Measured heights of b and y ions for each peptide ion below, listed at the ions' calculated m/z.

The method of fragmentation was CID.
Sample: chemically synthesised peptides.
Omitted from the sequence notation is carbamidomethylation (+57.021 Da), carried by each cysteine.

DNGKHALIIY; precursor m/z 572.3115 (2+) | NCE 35
182.081 / 0.03 [y1+]
230.077 / 0.02 [b2+]
287.099 / 0.01 [b3+]
295.165 / 0.19 [y2+]
312.148 / 0.01 [b6++]
365.218 / 0.01 [y6++]
368.690 / 0.04 [b7++]
408.249 / 0.04 [y3+]
415.194 / 0.01 [b4+]
425.233 / 0.42 [b8++]
429.266 / 0.01 [y7++]
457.777 / 0.03 [y8++]
481.775 / 1.00 [b9++]
514.798 / 0.17 [y9++]
521.333 / 0.01 [y4+]
552.253 / 0.01 [b5+]
592.370 / 0.01 [y5+]
623.290 / 0.04 [b6+]
729.429 / 0.02 [y6+]
736.374 / 0.18 [b7+]
849.458 / 0.52 [b8+]
857.524 / 0.01 [y7+]
914.546 / 0.02 [y8+]
962.542 / 0.05 [b9+]
1028.589 / 0.01 [y9+]

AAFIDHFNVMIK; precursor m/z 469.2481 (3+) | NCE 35
143.081 / 0.03 [b2+]
147.113 / 0.01 [y1+]
196.122 / 0.01 [y3++]
260.197 / 0.01 [y2+]
290.150 / 0.02 [b3+]
328.164 / 0.01 [b6++]
376.212 / 0.01 [y6++]
391.237 / 0.01 [y3+]
403.234 / 0.01 [b4+]
444.742 / 0.01 [y7++]
458.719 / 0.01 [b8++]
490.306 / 0.01 [y4+]
502.255 / 0.05 [y8++]
508.253 / 0.01 [b9++]
518.261 / 0.01 [b5+]
558.797 / 0.13 [y9++]
573.774 / 0.01 [b10++]
604.349 / 0.01 [y5+]
632.331 / 1.00 [y10++]
655.320 / 0.01 [b6+]
667.850 / 0.07 [y11++]
751.417 / 0.01 [y6+]
802.388 / 0.01 [b7+]
888.476 / 0.01 [y7+]
916.431 / 0.01 [b8+]
1003.503 / 0.01 [y8+]
1015.500 / 0.01 [b9+]

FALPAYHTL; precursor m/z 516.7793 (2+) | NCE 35
219.113 / 0.33 [b2+]
233.150 / 0.01 [y2+]
267.140 / 0.01 [y4++]
302.658 / 0.01 [y5++]
332.197 / 0.31 [b3+]
351.184 / 0.09 [y6++]
370.208 / 0.02 [y3+]
407.727 / 0.29 [y7++]
429.250 / 0.01 [b4+]
443.245 / 0.01 [y8++]
451.232 / 0.05 [b8++]
500.287 / 0.02 [b5+]
533.272 / 0.02 [y4+]
604.309 / 0.02 [y5+]
663.350 / 0.02 [b6+]
701.362 / 1.00 [y6+]
800.409 / 0.01 [b7+]
814.446 / 0.14 [y7+]
885.483 / 0.01 [y8+]
901.457 / 0.01 [b8+]

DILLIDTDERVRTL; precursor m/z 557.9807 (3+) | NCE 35
195.129 / 0.01 [y3++]
229.118 / 0.09 [b2+]
233.150 / 0.01 [y2+]
322.714 / 0.01 [y5++]
342.202 / 0.11 [b3+]
387.235 / 0.03 [y6++]
389.251 / 0.01 [y3+]
444.749 / 0.02 [y7++]
455.286 / 0.10 [b4+]
488.319 / 0.01 [y4+]
495.272 / 0.04 [y8++]
552.786 / 0.01 [y9++]
568.370 / 0.01 [b5+]
592.812 / 0.01 [b10++]
609.328 / 0.33 [y10++]
642.346 / 0.01 [b11++]
644.420 / 0.01 [y5+]
665.870 / 0.47 [y11++]
683.397 / 0.01 [b6+]
720.396 / 0.01 [b12++]
722.412 / 1.00 [y12++]
773.463 / 0.01 [y6+]
778.954 / 0.01 [y13++]
784.445 / 0.01 [b7+]
888.490 / 0.01 [y7+]
899.472 / 0.01 [b8+]
1028.515 / 0.01 [b9+]

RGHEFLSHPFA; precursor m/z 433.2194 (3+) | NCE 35
176.098 / 0.04 [b3++]
214.130 / 0.01 [b2+]
236.121 / 0.01 [y4++]
237.123 / 0.09 [y2+]
240.619 / 0.19 [b4++]
279.637 / 0.01 [y5++]
314.154 / 0.41 [b5++]
334.176 / 0.79 [y3+]
336.179 / 0.04 [y6++]
351.189 / 0.37 [b3+]
370.696 / 0.12 [b6++]
409.713 / 0.16 [y7++]
414.212 / 0.05 [b7++]
471.235 / 0.03 [y4+]
474.235 / 0.22 [y8++]
480.231 / 0.16 [b4+]
482.741 / 1.00 [b8++]
531.267 / 0.04 [b9++]
542.764 / 0.02 [y9++]
558.267 / 0.22 [y5+]
571.275 / 0.01 [y10++]
604.802 / 0.10 [b10++]
627.300 / 0.08 [b5+]
671.351 / 0.21 [y6+]
740.384 / 0.11 [b6+]
818.420 / 0.08 [y7+]
827.416 / 0.12 [b7+]
947.462 / 0.01 [y8+]
964.475 / 0.01 [b8+]

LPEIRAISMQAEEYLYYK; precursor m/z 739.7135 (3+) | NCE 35
211.144 / 0.03 [b2+]
237.123 / 0.01 [y3++]
305.190 / 0.03 [b5++]
310.176 / 0.21 [y2+]
340.187 / 0.12 [b3+]
340.708 / 0.12 [b6++]
375.197 / 0.02 [y5++]
397.250 / 0.07 [b7++]
439.718 / 0.01 [y6++]
440.766 / 0.06 [b8++]
453.271 / 0.03 [b4+]
473.239 / 0.42 [y3+]
504.240 / 0.05 [y7++]
506.286 / 0.12 [b9++]
539.758 / 0.14 [y8++]
570.316 / 0.56 [b10++]
586.324 / 0.26 [y4+]
605.834 / 0.32 [b11++]
609.372 / 0.10 [b5+]
669.308 / 0.24 [y10++]
670.356 / 0.46 [b12++]
680.409 / 0.33 [b6+]
712.824 / 0.31 [y11++]
749.387 / 0.42 [y5+]
769.366 / 0.08 [y12++]
793.493 / 0.45 [b7+]
816.409 / 0.29 [b14++]
872.951 / 0.22 [b15++]
878.429 / 0.72 [y6+]
880.525 / 0.32 [b8+]
882.935 / 0.23 [y14++]
939.477 / 0.30 [y15++]
954.482 / 0.21 [b16++]
1003.998 / 0.97 [y16++]
1007.472 / 0.89 [y7+]
1011.566 / 0.31 [b9+]
1036.014 / 0.15 [b17++]
1078.509 / 1.00 [y8+]
1139.624 / 0.16 [b10+]
1206.568 / 0.27 [y9+]
1210.661 / 0.10 [b11+]
1337.608 / 0.04 [y10+]
1339.704 / 0.04 [b12+]
1424.640 / 0.13 [y11+]
1631.810 / 0.01 [b14+]

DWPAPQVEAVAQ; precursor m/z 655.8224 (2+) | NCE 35
218.114 / 0.25 [y2+]
302.114 / 0.21 [b2+]
317.182 / 0.08 [y3+]
388.219 / 0.27 [y4+]
399.166 / 0.12 [b3+]
470.203 / 0.50 [b4+]
517.262 / 0.50 [y5+]
567.256 / 0.03 [b5+]
616.330 / 0.14 [y6+]
695.315 / 0.11 [b6+]
744.389 / 0.02 [y7+]
794.383 / 0.59 [b7+]
841.441 / 1.00 [y8+]
912.479 / 0.06 [y9+]
923.426 / 0.40 [b8+]
994.463 / 0.17 [b9+]
1009.531 / 0.22 [y10+]
1093.531 / 0.76 [b10+]
1164.568 / 0.49 [b11+]

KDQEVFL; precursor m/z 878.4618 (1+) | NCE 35
244.129 / 0.01 [b2+]
279.170 / 0.01 [y2+]
372.188 / 0.05 [b3+]
378.239 / 0.01 [y3+]
501.230 / 0.11 [b4+]
507.281 / 0.01 [y4+]
600.299 / 0.81 [b5+]
635.340 / 0.06 [y5+]
747.367 / 1.00 [b6+]
750.367 / 0.01 [y6+]

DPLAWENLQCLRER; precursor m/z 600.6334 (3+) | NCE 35
175.119 / 0.02 [y1+]
213.087 / 0.03 [b2+]
287.177 / 0.01 [y4++]
304.162 / 0.01 [y2+]
326.171 / 0.11 [b3+]
367.192 / 0.01 [y5++]
397.208 / 0.16 [b4+]
431.222 / 0.05 [y6++]
460.263 / 0.02 [y3+]
573.347 / 0.10 [y4+]
583.287 / 0.25 [b5+]
609.306 / 0.17 [y9++]
702.346 / 1.00 [y10++]
712.330 / 0.04 [b6+]
733.377 / 0.03 [y5+]
737.865 / 0.64 [y11++]
748.869 / 0.02 [b12++]
794.407 / 0.27 [y12++]
813.391 / 0.03 [b13++]
826.373 / 0.03 [b7+]
861.436 / 0.01 [y6+]
939.457 / 0.03 [b8+]
974.520 / 0.02 [y7+]
1067.516 / 0.01 [b9+]
1088.563 / 0.01 [y8+]
1227.546 / 0.01 [b10+]
1340.630 / 0.01 [b11+]

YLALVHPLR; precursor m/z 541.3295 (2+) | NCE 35
175.119 / 0.03 [y1+]
261.661 / 0.05 [y4++]
277.155 / 0.24 [b2+]
288.203 / 0.01 [y2+]
311.195 / 0.07 [y5++]
348.192 / 0.35 [b3+]
349.205 / 0.04 [b6++]
367.737 / 0.12 [y6++]
385.256 / 0.49 [y3+]
403.256 / 0.77 [y7++]
454.274 / 0.01 [b8++]
459.798 / 0.15 [y8++]
461.276 / 0.18 [b4+]
522.315 / 1.00 [y4+]
560.344 / 0.13 [b5+]
621.383 / 0.63 [y5+]
697.403 / 0.31 [b6+]
734.467 / 0.30 [y6+]
794.456 / 0.01 [b7+]
805.504 / 0.61 [y7+]
907.540 / 0.05 [b8+]
918.588 / 0.03 [y8+]

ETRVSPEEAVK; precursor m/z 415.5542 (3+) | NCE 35
147.113 / 0.02 [y1+]
159.113 / 0.01 [y3++]
194.103 / 0.01 [b3++]
223.634 / 0.01 [y4++]
231.098 / 0.01 [b2+]
246.181 / 0.02 [y2+]
287.153 / 0.01 [b5++]
288.155 / 0.01 [y5++]
317.218 / 0.09 [y3+]
335.680 / 0.01 [b6++]
336.682 / 1.00 [y6++]
380.198 / 0.12 [y7++]
387.199 / 0.02 [b3+]
400.201 / 0.02 [b7++]
429.732 / 0.01 [y8++]
446.261 / 0.15 [y4+]
464.722 / 0.01 [b8++]
486.267 / 0.01 [b4+]
500.241 / 0.01 [b9++]
507.783 / 0.01 [y9++]
549.775 / 0.01 [b10++]
558.306 / 0.02 [y10++]
573.299 / 0.03 [b5+]
575.304 / 0.07 [y5+]
670.352 / 0.01 [b6+]
672.356 / 0.46 [y6+]
759.388 / 0.01 [y7+]
799.394 / 0.01 [b7+]
858.457 / 0.01 [y8+]
999.474 / 0.01 [b9+]